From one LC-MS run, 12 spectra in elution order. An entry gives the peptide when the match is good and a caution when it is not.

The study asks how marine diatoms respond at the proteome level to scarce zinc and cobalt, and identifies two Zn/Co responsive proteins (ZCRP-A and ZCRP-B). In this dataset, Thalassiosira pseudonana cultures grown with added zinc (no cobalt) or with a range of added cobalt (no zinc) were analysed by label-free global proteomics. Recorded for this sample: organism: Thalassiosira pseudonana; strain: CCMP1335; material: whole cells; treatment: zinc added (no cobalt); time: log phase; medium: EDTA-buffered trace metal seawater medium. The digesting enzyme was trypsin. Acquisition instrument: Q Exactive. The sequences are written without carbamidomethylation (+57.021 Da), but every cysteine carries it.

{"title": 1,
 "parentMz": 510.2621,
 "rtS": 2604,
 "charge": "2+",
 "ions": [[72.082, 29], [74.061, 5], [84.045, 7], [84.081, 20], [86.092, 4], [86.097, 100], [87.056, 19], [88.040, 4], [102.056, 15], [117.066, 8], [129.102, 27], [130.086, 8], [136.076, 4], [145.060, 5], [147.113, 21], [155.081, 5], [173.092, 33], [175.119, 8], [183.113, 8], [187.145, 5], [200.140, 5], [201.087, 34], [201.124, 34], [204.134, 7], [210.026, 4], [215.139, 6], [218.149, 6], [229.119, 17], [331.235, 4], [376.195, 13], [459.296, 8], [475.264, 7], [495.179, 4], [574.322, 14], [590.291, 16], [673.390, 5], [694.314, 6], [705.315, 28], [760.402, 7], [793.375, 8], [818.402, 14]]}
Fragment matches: immonium V = 72.082; immonium K-NH3 = 84.081; immonium L/I = 86.097; immonium N = 87.056; immonium D = 88.040; a_2 = 117.066; y_1-H2O = 129.102; y_1-NH3 = 130.086; b_2 = 145.060; y_1 = 147.113; y_2-H2O = 200.140; y_2-NH3 = 201.124; y_2 = 218.149; y_3 = 331.235; y_5 = 459.296; y_6 = 574.322; y_7 = 673.390
Call: GSNSVDGALAK via the M+1 peak [99%]
Modifications: none
Formula: C41H71N13O17
Intensity explained: 54%
Protein: Pyruvate kinase (THAPSDRAFT_31810, B8BVN3)
Position in protein: 380-390
Measured neutral mass: 1018.510 Da (M+1 peak)

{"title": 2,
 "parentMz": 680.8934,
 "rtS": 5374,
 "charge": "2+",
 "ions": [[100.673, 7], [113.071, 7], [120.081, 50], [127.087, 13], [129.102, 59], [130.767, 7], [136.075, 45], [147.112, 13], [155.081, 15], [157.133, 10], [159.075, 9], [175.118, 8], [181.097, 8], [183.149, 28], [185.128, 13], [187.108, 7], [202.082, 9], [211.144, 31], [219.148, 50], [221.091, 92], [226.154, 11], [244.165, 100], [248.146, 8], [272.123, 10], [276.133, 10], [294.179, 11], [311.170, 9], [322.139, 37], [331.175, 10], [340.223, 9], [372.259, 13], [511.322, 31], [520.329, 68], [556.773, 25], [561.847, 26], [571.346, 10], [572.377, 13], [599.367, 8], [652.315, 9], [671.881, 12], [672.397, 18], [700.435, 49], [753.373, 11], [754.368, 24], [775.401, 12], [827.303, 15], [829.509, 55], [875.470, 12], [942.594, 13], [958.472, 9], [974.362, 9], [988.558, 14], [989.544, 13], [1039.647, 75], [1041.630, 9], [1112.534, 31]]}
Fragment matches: -
Call: none found
Measured neutral mass: 1359.772 Da

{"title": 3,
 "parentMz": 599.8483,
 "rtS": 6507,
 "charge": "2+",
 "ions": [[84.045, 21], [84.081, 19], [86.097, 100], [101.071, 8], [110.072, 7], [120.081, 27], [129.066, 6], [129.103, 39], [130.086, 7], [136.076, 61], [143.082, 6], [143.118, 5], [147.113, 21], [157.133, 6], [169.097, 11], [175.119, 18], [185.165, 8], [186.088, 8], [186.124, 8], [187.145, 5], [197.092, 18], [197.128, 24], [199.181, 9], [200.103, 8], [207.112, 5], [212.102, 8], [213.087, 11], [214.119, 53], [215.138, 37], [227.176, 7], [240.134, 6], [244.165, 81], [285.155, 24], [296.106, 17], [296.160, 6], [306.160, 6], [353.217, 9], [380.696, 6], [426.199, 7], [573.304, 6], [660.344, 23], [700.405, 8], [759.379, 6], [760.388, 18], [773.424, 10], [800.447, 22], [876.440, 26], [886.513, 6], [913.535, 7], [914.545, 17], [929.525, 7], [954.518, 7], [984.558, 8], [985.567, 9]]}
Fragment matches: immonium E-H2O = 84.045; immonium K-NH3 = 84.081; immonium L/I = 86.097; y_1-H2O = 129.103; y_1-NH3 = 130.086; y_1 = 147.113; a_2 = 186.124; b_2-NH3 = 197.092; b_2 = 214.119; y_2 = 244.165; b_3 = 285.155; y_7 = 800.447; y_8 = 913.535; y_8 M+1 = 914.545; b_9 = 954.518; y_9 = 984.558; y_9 M+1 = 985.567
Call: VNALENVTIPK via the M+1 peak [99%]
Modifications: none
Formula: C53H92N14O17
Intensity explained: 51%
Measured neutral mass: 1197.682 Da (M+1 peak)

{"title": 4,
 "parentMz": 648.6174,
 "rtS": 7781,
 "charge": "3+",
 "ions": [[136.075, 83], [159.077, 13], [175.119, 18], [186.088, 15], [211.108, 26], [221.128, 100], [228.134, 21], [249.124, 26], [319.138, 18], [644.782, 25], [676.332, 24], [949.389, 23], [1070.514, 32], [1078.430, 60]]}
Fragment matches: immonium Y = 136.075; a_2 = 221.128; b_2 = 249.124; y_10++ = 644.782; y_7 = 949.389; y_8 = 1078.430
Call: TFEYNPLEDEEEHYK via the M+1 peak [90%]
Modifications: none
Formula: C87H119N19O32
Intensity explained: 65%
Protein: Spermidine synthase (THAPSDRAFT_21371, B8BUZ5)
Position in protein: 331-345
Measured neutral mass: 1942.830 Da (M+1 peak)

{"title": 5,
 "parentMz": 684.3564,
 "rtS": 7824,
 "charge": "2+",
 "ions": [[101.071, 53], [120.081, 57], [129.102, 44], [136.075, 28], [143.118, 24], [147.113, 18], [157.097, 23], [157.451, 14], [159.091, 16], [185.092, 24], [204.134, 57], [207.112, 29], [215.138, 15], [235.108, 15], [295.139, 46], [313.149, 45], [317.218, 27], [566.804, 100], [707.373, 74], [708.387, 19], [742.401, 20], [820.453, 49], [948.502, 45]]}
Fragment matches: immonium Q = 101.071; immonium F = 120.081; y_1-H2O = 129.102; y_1 = 147.113; internal SP-CO = 157.097; internal SP = 185.092; y_2 = 204.134; a_2 = 207.112; b_2 = 235.108; internal PSQ-H2O = 295.139; internal PSQ = 313.149; y_3 = 317.218; y_11++ = 566.804; y_7 = 707.373; y_8 = 820.453
Call: FSPSQIGSM(+15.99)VLGK via the M+1 peak [99%]
Modifications: oxidation on M9
Formula: C60H99N15O19S
Intensity explained: 79%
Protein: Chaperone, heat shock protein 70 (dnaK, B5YMV8)
Position in protein: 148-160
Measured neutral mass: 1366.698 Da (M+1 peak)

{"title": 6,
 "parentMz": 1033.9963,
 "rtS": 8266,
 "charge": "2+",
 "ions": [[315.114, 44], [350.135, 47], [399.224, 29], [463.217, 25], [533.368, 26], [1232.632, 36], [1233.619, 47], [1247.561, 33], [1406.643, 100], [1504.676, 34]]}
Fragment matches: b_3 = 350.135; internal DALV = 399.224; b_4 = 463.217; y_11 = 1247.561; y_14 = 1504.676
Call: YDALVVGTPTWNTGADTER via the M+1 peak [60%]; or other [40%]
Measured neutral mass: 2065.978 Da (M+1 peak)

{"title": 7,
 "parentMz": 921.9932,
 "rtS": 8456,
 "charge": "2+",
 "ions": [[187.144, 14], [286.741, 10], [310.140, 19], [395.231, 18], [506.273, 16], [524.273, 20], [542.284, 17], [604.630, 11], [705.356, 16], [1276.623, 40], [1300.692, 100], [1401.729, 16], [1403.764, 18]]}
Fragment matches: b_3-H2O = 310.140; b_5-H2O = 524.273; b_5 = 542.284; y_6 = 705.356; y_12 = 1300.692; y_13 = 1401.729
Call: EPTITPSAIQVQEMGLK via the M+1 peak [60%]; or other [40%]
Measured neutral mass: 1841.972 Da (M+1 peak)

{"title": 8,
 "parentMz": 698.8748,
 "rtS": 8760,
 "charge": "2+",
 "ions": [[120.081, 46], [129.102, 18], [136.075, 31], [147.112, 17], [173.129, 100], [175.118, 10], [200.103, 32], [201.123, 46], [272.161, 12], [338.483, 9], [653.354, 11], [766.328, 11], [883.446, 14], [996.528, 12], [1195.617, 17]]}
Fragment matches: y_1-H2O = 129.102; immonium Y = 136.075; y_1 = 147.112; a_2 = 173.129; internal AQ = 200.103; b_2 = 201.123; b_3 = 272.161; y_5 = 653.354; y_7 = 883.446; y_8 = 996.528; y_10 = 1195.617
Call: TVAQITEYLTEK via the M+1 peak [99%]
Modifications: none
Formula: C62H102N14O22
Intensity explained: 80%
Protein: Uncharacterized protein (THAPSDRAFT_2705, B8BV44)
Position in protein: 489-500
Measured neutral mass: 1395.735 Da (M+1 peak)

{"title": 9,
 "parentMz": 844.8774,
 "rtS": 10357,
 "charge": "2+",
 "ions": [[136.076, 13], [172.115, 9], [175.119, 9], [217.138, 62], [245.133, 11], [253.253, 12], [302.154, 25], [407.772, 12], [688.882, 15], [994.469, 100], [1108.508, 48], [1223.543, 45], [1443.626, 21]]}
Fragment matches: immonium Y = 136.076; y_1 = 175.119; a_2 = 217.138; b_2 = 245.133; b_3 = 302.154; y_8 = 994.469; y_9 = 1108.508; y_10 = 1223.543; y_12 = 1443.626
Call: MLGYDNPSFDELMR via the M+1 peak [90%]
Modifications: none
Formula: C73H110N18O24S2
Intensity explained: 87%
Measured neutral mass: 1687.740 Da (M+1 peak)

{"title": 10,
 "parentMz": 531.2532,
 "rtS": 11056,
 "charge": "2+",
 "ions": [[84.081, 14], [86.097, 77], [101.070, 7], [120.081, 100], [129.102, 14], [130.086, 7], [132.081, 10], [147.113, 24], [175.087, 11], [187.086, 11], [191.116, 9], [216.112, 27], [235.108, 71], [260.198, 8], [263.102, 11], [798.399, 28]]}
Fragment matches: immonium K-NH3 = 84.081; immonium L/I = 86.097; immonium F = 120.081; y_1-H2O = 129.102; y_1-NH3 = 130.086; y_1 = 147.113; a_2 = 235.108; y_2 = 260.198; b_2 = 263.102; y_6 = 798.399
Call: DFEDFFLK via the M+1 peak [70%]; or other [30%]
Measured neutral mass: 1060.492 Da (M+1 peak)

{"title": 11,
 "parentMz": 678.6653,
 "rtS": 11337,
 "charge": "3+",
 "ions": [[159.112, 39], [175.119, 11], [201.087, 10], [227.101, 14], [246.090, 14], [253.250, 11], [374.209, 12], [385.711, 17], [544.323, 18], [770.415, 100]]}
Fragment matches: y_1 = 175.119; internal EA = 201.087; internal PE = 227.101; internal MN = 246.090; y_7++ = 385.711; y_5 = 544.323; y_7 = 770.415
Call: AVMNVLAGFN(+0.98)MDPEAVAQR [30%]; or AVMN(+0.98)VLAGFNMDPEAVAQR [25%]; or other [45%]
Measured neutral mass: 2032.974 Da

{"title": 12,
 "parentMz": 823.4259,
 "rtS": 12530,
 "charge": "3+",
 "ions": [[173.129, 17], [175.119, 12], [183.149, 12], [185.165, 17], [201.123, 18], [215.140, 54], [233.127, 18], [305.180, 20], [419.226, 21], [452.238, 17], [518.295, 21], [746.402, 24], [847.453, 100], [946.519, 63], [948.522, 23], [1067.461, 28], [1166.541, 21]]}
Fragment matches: internal VT-CO = 173.129; internal VT = 201.123; a_2 = 215.140; y_3 = 305.180; y_4 = 419.226; y_5 = 518.295; y_7 = 746.402; y_8 = 847.453; y_9 = 946.519
Call: ELPYALYDSQEVLVTDIVNTGK via the M+1 peak [90%]
Modifications: none
Formula: C111H175N25O38
Intensity explained: 69%
Protein: Limiting CO2-inducible protein B/C beta carbonyic anhydrase domain-containing protein (THAPSDRAFT_bd672, B8LE19)
Position in protein: 241-262
Measured neutral mass: 2467.256 Da (M+1 peak)